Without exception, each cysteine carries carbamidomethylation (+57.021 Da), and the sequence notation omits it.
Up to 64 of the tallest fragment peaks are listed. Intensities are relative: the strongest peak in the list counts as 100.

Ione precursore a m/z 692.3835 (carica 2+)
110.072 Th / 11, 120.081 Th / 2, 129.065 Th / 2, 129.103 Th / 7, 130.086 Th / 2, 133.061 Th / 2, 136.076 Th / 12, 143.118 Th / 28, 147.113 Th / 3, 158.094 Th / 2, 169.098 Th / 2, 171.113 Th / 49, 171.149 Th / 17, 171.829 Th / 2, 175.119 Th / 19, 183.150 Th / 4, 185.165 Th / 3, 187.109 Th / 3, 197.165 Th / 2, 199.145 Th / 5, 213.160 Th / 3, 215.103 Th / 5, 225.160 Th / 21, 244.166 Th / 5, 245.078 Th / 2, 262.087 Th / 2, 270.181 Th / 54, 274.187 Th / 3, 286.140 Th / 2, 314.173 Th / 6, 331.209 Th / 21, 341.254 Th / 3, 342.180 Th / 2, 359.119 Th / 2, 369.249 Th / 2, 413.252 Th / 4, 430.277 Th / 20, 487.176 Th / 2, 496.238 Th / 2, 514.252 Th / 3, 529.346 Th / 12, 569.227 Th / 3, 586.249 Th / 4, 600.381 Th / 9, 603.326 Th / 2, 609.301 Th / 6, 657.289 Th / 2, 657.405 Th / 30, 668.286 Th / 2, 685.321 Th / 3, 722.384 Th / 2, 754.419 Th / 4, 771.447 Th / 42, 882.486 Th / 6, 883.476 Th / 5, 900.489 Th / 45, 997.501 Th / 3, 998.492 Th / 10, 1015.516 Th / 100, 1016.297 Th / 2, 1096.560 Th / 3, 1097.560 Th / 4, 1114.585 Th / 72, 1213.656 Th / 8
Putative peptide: GLVVDENGAVVGVR, probability 99%
Mods: none | Chemical formula: C59H102N18O20 | Precursor error: +0.5 ppm | Bond coverage: 12 of 13 | Measured neutral mass: 1382.752 Da
Fragment assignments:
int GA	129.065
a2	143.118
y1-NH3	158.094
b2	171.113
int VV-CO	171.149
y1	175.119
int LV-CO	185.165
int VD-CO	187.109
int VV	199.145
int LV	213.160
int VD	215.103
int DE	245.078
b3	270.181
y2	274.187
int VVD	314.173
y3	331.209
a4	341.254
int NGAV	342.180
int DEN	359.119
b4	369.249
y4-NH3	413.252
y4	430.277
y5	529.346
y6	600.381
y7	657.405
y8-NH3	754.419
y8	771.447
y9-H2O	882.486
y9	900.489
y10-H2O	997.501
y10-NH3	998.492
y10	1015.516
y11-NH3	1097.560
y11	1114.585
y12	1213.656

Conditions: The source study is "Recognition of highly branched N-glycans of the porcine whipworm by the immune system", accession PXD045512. Organism: Trichuris suis. Proteins were subjected to digestion with trypsin. The instrument used was Q Exactive.